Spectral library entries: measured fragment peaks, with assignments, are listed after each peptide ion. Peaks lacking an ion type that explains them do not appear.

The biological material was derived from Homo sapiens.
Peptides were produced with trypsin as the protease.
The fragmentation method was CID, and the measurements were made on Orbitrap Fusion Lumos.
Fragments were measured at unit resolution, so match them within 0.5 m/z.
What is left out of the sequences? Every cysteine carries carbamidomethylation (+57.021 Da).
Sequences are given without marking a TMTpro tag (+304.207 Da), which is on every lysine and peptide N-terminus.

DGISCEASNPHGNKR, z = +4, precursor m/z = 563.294
390.0 [1389] = y4^2, 420.3 [459] = b1, 429.0 [1481] = y9^3,
458.4 [1121] = y5^2, 477.3 [1703] = b2, 478.3 [164] = b2 M+1,
483.7 [1729] = b6^2, 507.0 [7573] = y6^2, 519.5 [1833] = b7^2,
525.4 [3330] = y11^3, 554.5 [10000] = y12^3, 590.4 [6113] = b3,
607.5 [7935] = y2, 643.0 [7749] = y9^2, 677.4 [3025] = b4,
678.5 [489] = b4 M+1, 707.6 [6104] = y10^2, 787.6 [3027] = y11^2,
831.1 [1233] = y12^2, 837.5 [622] = b5, 966.4 [617] = b6
Confidence: 0.99

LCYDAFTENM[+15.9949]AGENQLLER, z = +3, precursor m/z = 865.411
304.3 [2533] = y2, 417.3 [4314] = y3, 451.3 [1648] = y7^2,
530.3 [2291] = y4, 531.2 [1090] = y4 M+1, 646.0 [1892] = y11^2,
658.4 [1566] = y5, 659.4 [766] = y5 M+1, 710.7 [808] = y12^2,
760.9 [1258] = y13^2, 772.5 [4450] = y6, 773.4 [1635] = y6 M+1,
774.5 [1940] = b10-18^2, 783.2 [10000] = b10^2, 838.4 [2274] = b4-18 or b12-18^2,
847.3 [3225] = b12^2, 856.6 [5900] = b4, 901.4 [1744] = y7,
902.5 [879] = y7 M+1, 927.6 [2688] = y16^2 or b5, 940.5 [1171] = y8-18,
958.5 [5699] = y8, 959.6 [3583] = y8 M+1, 1029.5 [3757] = y9,
1030.5 [2243] = y9 M+1, 1032.9 [3370] = b15^2, 1074.5 [4367] = b6,
1075.4 [2633] = b6 M+1, 1089.3 [3622] = y18^2 or b16^2, 1137.0 [742] = b17-18^2,
1146.2 [6658] = b17^2, 1175.7 [1171] = b7, 1210.7 [3240] = b18^2,
1290.6 [1000] = y11, 1291.7 [899] = y11 M+1, 1304.6 [2072] = b8,
1305.7 [1140] = b8 M+1, 1419.5 [782] = y12
Confidence: 0.99

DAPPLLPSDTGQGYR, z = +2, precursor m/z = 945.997
420.4 [5674] = b1, 421.3 [498] = b1 M+1, 463.4 [528] = a2,
491.4 [4150] = b2, 492.5 [280] = b2 M+1, 580.3 [248] = y5,
588.3 [466] = b3, 589.2 [105] = b3 M+1, 681.3 [6401] = y6,
682.3 [911] = y6 M+1, 701.0 [2075] = y13^2, 770.5 [408] = a5,
796.4 [216] = y7, 797.5 [119] = y7 M+1, 798.4 [1573] = b5,
799.3 [247] = b5 M+1, 883.5 [710] = y8, 911.7 [5669] = b6,
937.3 [2712] = parent-18^2, 963.4 [219] = y9-17, 980.6 [7056] = y9,
1093.6 [1470] = y10, 1094.5 [348] = y10 M+1, 1206.7 [331] = y11,
1210.9 [3821] = b9, 1303.7 [1281] = y12, 1304.7 [221] = y12 M+1,
1382.7 [249] = y13-18, 1383.5 [169] = y13-18 M+1, 1401.1 [10000] = y13,
1471.8 [5581] = y14, 1472.9 [2064] = y14 M+1, 1717.2 [307] = b14
Confidence: 0.99